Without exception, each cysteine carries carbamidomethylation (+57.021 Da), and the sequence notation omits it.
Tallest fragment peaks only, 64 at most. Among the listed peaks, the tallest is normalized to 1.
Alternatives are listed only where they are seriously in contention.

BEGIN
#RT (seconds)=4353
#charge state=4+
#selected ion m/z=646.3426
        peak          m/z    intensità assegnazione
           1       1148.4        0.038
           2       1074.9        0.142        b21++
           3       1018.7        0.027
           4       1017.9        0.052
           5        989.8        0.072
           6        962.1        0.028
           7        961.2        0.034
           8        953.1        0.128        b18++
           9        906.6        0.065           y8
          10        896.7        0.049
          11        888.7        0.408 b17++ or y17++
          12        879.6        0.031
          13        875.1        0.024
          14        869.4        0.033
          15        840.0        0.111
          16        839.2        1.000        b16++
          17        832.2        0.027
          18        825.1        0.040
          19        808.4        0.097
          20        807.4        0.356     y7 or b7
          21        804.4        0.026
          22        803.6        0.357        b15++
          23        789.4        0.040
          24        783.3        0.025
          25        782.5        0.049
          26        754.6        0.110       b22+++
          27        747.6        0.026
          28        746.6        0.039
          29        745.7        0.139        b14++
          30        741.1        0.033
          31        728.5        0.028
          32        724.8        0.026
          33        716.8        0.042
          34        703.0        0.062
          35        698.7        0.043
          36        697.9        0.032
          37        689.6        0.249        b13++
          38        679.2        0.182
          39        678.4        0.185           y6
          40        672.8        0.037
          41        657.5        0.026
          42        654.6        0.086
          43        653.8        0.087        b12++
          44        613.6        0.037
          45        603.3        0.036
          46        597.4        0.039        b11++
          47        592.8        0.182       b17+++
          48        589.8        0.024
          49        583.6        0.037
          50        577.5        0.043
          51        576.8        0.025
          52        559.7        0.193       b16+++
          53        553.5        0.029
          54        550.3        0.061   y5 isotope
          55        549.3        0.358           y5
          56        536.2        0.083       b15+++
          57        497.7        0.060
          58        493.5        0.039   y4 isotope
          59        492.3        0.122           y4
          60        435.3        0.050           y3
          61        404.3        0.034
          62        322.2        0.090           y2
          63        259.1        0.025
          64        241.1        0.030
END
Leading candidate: LDDKVVHSADLIALDAVEEGGIFR, probability 99%
Mods: none
Chemical formula: C114H184N30O38
Calculated monoisotopic mass: 2581.3388 Da
Precursor mass error: +1.0 ppm
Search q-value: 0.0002
Order not shown by the fragments: L1-L11, F23-R24

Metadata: Protease: trypsin. The fragment scans are low resolution (about ±0.5 m/z).